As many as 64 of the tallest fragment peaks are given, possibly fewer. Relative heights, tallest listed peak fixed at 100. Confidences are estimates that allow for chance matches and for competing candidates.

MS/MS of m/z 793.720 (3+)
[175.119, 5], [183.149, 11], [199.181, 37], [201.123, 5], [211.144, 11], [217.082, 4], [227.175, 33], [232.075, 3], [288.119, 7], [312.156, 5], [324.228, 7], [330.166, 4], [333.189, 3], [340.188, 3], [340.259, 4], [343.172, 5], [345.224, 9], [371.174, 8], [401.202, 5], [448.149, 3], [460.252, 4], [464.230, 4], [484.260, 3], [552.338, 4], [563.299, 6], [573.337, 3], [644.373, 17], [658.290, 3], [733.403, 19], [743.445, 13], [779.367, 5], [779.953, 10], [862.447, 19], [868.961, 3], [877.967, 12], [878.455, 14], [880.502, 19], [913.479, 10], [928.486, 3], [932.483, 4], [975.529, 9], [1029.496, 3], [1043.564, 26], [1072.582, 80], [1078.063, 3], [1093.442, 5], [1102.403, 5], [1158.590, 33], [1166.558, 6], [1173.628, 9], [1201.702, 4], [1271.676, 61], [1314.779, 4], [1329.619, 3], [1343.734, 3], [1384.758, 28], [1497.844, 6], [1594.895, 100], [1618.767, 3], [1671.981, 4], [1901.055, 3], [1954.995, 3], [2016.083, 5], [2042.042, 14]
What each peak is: 175.119 [y1]; 333.189 [y3]; 464.230 [y4]; 563.299 [y5]; 733.403 [y7]; 862.447 [y8]; 975.529 [y9]; 1072.582 [y10]; 1173.628 [y11]; 1343.734 [y13]; 343.172 [b3]; 1093.442 [b10]; 340.188 [PLE internal]
Assignment: NGK(carb)C(cam)VDTSMGLTPLEGLVMGTR
P(correct): 0.80
Next best: (carb)-NGKC(cam)VDTSMGLTPLEGLVMGTR (0.10)
These differ only in where the modification sits.
Protein: Acetate kinase (ackA, A0ABD0BSG2)
Protein positions: 222-243

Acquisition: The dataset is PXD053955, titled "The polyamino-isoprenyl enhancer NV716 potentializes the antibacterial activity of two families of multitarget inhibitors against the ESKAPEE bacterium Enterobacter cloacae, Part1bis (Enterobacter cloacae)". The sample originates from Enterobacter cloacae. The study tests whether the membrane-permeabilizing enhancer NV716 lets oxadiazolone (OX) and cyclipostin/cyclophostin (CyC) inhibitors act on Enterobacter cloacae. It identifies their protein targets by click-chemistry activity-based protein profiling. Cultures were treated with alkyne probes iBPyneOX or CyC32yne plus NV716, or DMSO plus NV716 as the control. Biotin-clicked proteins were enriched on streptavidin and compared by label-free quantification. Conditions of this sample: strain: ATCC 23355; material: cell lysate; extract: streptavidin enrichment of click-labelled proteins. The digest was prepared with trypsin. Acquisition instrument: Q Exactive Plus. Where isotope peaks gave a fragment's charge, it was converted to its singly charged m/z.